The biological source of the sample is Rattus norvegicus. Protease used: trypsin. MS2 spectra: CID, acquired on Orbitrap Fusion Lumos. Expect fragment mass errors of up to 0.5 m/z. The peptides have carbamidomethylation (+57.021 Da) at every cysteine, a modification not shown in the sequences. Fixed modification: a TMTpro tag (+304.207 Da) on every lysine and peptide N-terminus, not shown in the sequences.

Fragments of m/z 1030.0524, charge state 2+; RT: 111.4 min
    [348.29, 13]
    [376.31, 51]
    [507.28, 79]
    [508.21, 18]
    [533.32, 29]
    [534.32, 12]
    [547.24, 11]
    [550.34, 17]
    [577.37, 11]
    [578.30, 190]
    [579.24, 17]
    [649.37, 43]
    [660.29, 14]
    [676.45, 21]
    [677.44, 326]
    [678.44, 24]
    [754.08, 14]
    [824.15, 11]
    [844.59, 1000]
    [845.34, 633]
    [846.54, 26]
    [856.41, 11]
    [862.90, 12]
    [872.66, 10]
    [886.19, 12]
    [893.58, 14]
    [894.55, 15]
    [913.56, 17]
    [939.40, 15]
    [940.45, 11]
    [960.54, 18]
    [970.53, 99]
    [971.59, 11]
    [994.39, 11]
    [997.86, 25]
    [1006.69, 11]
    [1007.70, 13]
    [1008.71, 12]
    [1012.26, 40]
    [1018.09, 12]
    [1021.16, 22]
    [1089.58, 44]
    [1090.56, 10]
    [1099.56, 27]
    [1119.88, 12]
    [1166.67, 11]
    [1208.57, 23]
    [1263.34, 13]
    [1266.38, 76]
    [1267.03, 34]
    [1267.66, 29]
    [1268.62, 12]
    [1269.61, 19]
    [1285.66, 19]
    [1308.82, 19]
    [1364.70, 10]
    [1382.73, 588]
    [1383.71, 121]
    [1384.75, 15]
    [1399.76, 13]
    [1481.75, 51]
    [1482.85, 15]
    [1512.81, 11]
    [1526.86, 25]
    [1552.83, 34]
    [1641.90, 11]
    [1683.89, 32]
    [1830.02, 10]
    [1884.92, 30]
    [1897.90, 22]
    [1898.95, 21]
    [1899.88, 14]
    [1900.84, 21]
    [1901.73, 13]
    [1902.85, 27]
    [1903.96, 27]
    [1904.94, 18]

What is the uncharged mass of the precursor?
The neutral mass is 2058.090 Da, from (m/z − 1.00728) × 2.

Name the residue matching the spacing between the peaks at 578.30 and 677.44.
The gap amounts to 99.14; the matching residue is valine (V) at residue mass 99.07.

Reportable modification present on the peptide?
No, nothing to report.

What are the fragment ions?
y5 at 547.24 | y10 at 970.53 | y11 +E at 1099.56 | y13 +PW at 1382.73 | y14 +V at 1481.75 | y15 +A at 1552.83 | y16 +M at 1683.89 | b1 +A at 376.31 | b2 +M at 507.28 | b3 +A at 578.30 | b4 +V at 677.44 | b7 +PWE at 1089.58 | b11 at 1399.76 | b12 +L at 1512.81 | b16 at 1884.92 | y12-H2O at 1267.66 | a4 at 649.37 | prec-H2O++ at 1021.16 | b2 isotope at 508.21 | b3 isotope at 579.24 | b4 isotope at 678.44 | y10 isotope at 971.59 | b7 isotope at 1090.56 | y13 isotope at 1383.71 | y14 isotope at 1482.85

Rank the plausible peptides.
AMAVPWEGGPVLSAVDR
Confidence: 0.99

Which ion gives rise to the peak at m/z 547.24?
m/z 547.24 is assigned as y5, that is, the last 5 residues (SAVDR), charge 1+.

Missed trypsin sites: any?
Zero missed sites.